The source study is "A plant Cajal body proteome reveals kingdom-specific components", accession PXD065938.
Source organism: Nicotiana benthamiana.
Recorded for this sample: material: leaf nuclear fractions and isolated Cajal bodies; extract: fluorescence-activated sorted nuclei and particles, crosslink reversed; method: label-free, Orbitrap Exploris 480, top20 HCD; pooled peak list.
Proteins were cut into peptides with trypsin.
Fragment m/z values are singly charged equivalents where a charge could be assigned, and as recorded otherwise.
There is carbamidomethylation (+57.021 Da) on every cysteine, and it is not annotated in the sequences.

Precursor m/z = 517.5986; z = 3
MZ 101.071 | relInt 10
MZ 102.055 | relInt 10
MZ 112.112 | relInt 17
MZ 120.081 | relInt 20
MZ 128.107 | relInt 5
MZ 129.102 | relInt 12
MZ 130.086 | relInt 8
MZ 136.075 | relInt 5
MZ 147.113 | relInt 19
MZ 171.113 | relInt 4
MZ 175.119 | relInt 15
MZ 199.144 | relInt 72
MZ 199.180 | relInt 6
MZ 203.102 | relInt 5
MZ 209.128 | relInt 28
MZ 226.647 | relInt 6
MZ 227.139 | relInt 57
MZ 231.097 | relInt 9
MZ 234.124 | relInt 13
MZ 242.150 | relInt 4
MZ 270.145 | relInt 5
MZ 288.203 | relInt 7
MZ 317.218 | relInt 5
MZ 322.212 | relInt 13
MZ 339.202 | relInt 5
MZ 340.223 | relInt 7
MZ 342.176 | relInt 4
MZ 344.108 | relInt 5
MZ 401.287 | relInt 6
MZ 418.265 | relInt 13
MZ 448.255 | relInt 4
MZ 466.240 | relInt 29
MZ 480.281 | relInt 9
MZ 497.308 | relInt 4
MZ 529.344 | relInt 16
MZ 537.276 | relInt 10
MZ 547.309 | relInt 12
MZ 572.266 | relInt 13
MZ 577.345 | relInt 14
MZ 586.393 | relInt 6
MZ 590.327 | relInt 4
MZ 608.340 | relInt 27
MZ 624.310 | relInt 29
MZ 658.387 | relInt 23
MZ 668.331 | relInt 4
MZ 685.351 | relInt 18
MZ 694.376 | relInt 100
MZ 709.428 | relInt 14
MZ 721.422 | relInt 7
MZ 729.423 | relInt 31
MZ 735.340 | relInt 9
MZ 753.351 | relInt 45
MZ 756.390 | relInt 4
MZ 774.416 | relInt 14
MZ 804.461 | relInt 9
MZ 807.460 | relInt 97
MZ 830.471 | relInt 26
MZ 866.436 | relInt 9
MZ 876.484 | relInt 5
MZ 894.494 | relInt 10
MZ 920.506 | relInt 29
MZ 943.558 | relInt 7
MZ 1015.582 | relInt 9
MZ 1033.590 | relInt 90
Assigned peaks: 175.119 y1; 466.240 y4; 537.276 y5; 624.310 y6; 753.351 y7; 866.436 y8; 231.097 b2; 572.266 b5; 685.351 b6; 735.340 y7-H2O; 668.331 b6-NH3; 203.102 a2; 101.071 immonium Q; 102.055 immonium E; 120.081 immonium F
Possible identities:
1. TEVQNLLESAGFSR, almost certain, 99%
Theoretical neutral mass: 1549.7736 Da
Precursor mass error: +0.2 ppm
Explained intensity: 21%
Neutral mass: 1549.774 Da